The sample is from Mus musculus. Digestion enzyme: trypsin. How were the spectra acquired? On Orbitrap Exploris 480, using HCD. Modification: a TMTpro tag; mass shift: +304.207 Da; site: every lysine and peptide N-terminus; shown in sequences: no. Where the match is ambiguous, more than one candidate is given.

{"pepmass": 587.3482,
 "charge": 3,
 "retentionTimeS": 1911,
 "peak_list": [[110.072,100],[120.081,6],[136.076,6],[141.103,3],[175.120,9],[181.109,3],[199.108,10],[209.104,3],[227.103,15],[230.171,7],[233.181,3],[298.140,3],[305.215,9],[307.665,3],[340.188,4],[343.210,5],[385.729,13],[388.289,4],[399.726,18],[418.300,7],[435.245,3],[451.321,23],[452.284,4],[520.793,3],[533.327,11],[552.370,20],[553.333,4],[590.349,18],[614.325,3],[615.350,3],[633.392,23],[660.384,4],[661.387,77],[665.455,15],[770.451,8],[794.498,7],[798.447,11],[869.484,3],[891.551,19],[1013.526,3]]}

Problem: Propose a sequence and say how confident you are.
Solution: LDGAHAPELTK
Conf.: 0.99
Lower-ranked matches: none close

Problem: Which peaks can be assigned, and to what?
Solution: 451.321 [y_1], 552.370 [y_2], 665.455 [y_3], 794.498 [y_4], 891.551 [y_5], 418.300 [b_1], 533.327 [b_2], 590.349 [b_3], 661.387 [b_4], 798.447 [b_5], 399.726 [b_5++], 869.484 [b_6], 435.245 [b_6++], 633.392 [a_4], 770.451 [a_5], 181.109 [int AH-CO], 199.108 [int PE-CO], 209.104 [int AH], 227.103 [int PE], 298.140 [int APE], 340.188 [int PEL], 110.072 [imm. H], 305.215 [whole tag]

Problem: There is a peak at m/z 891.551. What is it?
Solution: The ion y_5 accounts for m/z 891.551: the last 5 residues (PELTK), charge 1+.

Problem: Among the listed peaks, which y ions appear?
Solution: y1, y2, y3, y4 and y5.

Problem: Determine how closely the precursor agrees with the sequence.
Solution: Using the theoretical m/z of 587.3448, one obtains an error of +5.8 ppm.